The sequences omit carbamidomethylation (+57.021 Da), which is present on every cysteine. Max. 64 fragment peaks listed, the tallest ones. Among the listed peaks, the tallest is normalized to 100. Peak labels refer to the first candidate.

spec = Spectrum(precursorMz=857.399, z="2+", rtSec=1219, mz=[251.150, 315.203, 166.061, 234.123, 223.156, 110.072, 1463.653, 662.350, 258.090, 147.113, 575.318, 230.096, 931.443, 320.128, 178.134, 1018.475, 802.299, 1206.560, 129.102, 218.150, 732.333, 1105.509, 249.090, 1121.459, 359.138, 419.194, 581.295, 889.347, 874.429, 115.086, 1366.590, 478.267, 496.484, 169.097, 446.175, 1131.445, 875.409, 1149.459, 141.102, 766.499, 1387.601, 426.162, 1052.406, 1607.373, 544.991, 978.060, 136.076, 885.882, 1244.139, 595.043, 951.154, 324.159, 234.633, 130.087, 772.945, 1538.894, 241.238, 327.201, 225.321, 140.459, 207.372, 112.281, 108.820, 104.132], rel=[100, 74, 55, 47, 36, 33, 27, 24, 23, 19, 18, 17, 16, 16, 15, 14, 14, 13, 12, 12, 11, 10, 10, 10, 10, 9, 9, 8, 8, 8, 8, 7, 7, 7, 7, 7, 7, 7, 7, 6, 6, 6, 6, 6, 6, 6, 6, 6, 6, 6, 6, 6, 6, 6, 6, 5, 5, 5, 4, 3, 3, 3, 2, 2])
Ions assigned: 110.072 = imm H | 129.102 = y1-18 | 130.087 = y1-17 | 136.076 = imm Y | 141.102 = internal-PA-28 | 147.113 = y1 | 169.097 = internal-PA | 218.150 = y2 | 223.156 = a2 | 230.096 = internal-PC-28 | 251.150 = b2 | 258.090 = internal-PC | 315.203 = y3 | 359.138 = internal-PCT | 478.267 = y4 | 575.318 = y5 | 662.350 = y6 | 732.333 = y14^2 | 874.429 = y8 | 931.443 = y9 | 1018.475 = y10 | 1105.509 = y11 | 1121.459 = b11-18 | 1206.560 = y12 | 1366.590 = y13 | 1463.653 = y14
Possible sequences:
1. LHPCTSSGPDSPYPAK 0.99
Modified residues: only the fixed ones; Calculated monoisotopic mass: 1712.7828 Da; Explained intensity: 61%; Backbone bonds with an ion: 13 of 15; Observed mass: 1712.783 Da; Order not shown by the fragments: L1-H2, P9-D10

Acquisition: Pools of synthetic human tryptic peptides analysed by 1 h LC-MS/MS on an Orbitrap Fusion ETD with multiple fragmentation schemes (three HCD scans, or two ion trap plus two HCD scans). Note that fragmentation was by HCD. These are synthetic peptides, not a digest.